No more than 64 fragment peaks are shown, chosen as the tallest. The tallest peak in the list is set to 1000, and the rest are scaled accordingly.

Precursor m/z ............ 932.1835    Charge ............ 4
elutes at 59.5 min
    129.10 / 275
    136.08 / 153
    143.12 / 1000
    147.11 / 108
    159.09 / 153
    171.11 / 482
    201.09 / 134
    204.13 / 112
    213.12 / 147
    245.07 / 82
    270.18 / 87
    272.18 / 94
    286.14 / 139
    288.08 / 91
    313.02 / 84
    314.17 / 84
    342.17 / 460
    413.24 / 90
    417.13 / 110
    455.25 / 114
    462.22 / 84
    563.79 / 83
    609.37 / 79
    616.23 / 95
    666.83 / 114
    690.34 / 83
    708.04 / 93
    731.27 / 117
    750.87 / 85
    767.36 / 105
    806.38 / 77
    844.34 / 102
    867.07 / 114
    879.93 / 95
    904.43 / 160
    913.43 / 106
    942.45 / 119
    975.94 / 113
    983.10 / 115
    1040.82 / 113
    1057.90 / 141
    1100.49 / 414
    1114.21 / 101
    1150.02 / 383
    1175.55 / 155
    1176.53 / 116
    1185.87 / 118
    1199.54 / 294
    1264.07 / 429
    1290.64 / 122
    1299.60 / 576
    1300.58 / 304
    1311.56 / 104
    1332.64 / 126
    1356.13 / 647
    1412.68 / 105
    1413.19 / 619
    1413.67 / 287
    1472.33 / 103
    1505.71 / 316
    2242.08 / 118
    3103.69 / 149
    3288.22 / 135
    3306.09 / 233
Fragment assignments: y1-18 at 129.10, imm. Y at 136.08, a2 at 143.12, y1 at 147.11, imm. W at 159.09, b2 at 171.11, internal AE at 201.09, y2 at 204.13, internal DE at 245.07, b3 at 286.14, internal DGD at 288.08, internal LAE at 314.17, internal DGDE at 417.13, y4 at 462.22, y6 at 690.34, y24^3 at 904.43, y19^2 at 1100.49, y20^2 at 1150.02, y21^2 at 1199.54, y22^2 at 1264.07, y23^2 at 1299.60, y11 at 1311.56, y24^2 at 1356.13, y25^2 at 1412.68, y25^2 isotope at 1413.19, y26^2 at 1505.71
Proposed sequence: AVDGDEQWILAEVVSYSHATNKYEVDDIDEEGK isolated at M+1
P(correct): 0.90
Next best: -
PTMs: none; Elemental formula: C162H242N40O61; Matched intensity: 59%; Bonds covered: 15 of 32; Observed mass: 3724.705 Da (M+1 peak); Stretches of unproven order: A1-V2, G4-Q7, S15-K22, Y23-D27, I28-D29

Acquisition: Sample source (organism): Homo sapiens. The protease used was trypsin. Ion dissociation was performed by HCD.